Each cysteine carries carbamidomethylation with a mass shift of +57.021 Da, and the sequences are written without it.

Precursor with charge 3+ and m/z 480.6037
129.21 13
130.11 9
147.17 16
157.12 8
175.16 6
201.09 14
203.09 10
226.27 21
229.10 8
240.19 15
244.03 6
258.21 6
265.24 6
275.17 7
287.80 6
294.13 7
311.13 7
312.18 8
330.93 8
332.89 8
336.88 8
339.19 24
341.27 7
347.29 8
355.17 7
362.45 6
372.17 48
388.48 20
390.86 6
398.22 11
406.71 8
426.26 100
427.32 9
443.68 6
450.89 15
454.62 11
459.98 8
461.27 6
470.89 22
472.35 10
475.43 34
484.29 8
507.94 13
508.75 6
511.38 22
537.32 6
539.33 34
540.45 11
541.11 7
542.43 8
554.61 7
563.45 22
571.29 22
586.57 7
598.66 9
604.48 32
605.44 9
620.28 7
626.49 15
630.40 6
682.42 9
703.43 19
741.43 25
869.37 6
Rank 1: RVVAISDQAQPQK [confident]
Theoretical neutral mass: 1438.7892 Da
Precursor mass error: +0.0 ppm
Backbone bonds with an ion: 9 of 12
From protein: Phosphate-specific transport system accessory protein PhoU (phoU, A0A1S1P8I1)
Residues: 107-119
Protein's organism: Methylorubrum extorquens
Matched peaks:
147.17	y1
258.21	y2-NH3
275.17	y2
372.17	y3
426.26	b4
427.32	b4 isotope
470.89	b9 2+
507.94	y9 2+
511.38	a5
539.33	b5
540.45	b5 isotope
571.29	y5
626.49	b6
741.43	b7
869.37	b8

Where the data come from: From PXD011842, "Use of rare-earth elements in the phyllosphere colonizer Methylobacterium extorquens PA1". The sample was sourced from Methylorubrum extorquens PA1. Experimental condition: strain: PA1; material: bacterial cells; setting: in planta (Arabidopsis thaliana phyllosphere). Digest: trypsin. The fragmentation method was HCD, and the measurements were made on Orbitrap Fusion. Low-resolution MS/MS; allow 0.5 m/z on fragment masses.